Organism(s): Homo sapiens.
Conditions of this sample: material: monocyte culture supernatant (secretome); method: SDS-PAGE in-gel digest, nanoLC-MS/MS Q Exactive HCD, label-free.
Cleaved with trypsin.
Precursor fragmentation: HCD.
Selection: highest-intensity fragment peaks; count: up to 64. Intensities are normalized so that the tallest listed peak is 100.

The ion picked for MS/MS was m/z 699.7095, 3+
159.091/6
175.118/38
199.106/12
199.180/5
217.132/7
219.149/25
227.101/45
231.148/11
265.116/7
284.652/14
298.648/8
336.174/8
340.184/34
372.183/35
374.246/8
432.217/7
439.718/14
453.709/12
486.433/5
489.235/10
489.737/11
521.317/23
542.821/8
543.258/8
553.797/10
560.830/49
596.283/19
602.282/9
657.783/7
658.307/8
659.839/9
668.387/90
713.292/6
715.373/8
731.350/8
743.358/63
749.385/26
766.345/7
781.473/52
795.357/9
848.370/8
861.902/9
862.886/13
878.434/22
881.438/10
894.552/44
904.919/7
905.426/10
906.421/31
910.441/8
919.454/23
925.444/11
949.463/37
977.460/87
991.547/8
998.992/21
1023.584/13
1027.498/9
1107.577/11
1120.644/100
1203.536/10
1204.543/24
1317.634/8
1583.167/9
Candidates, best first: {"(ac)-RHPYFYAPELLFFAKR": "confident, 99%"}
PTMs: acetylation on the N-terminus; Formula: C104H145N25O22; Monoisotopic mass: 2096.0996 Da; Precursor error: +3.4 ppm; Explained intensity: 67%; Bond coverage: 12 of 15; Protein match: Albumin (ALB, P02768); Protein positions: 169-184; Species: Homo sapiens; Measured neutral mass: 2096.107 Da; Order not fixed by the main ion series: R1-H2, P3-Y4, A14-K15
Peak assignments: 175.118 y1, 374.246 y3, 521.317 y4, 668.387 y5, 781.473 y6, 894.552 y7, 1023.584 y8, 1120.644 y9, 560.830 y9++, 336.174 b2, 596.283 b4, 298.648 b4++, 743.358 b5, 372.183 b5++, 906.421 b6, 453.709 b6++, 977.460 b7, 489.235 b7++, 1203.536 b9, 602.282 b9++, 715.373 b11++, 949.463 a7, 199.106 int PE-CO, 227.101 int PE, 340.184 int PEL, 489.737 b7++ iso1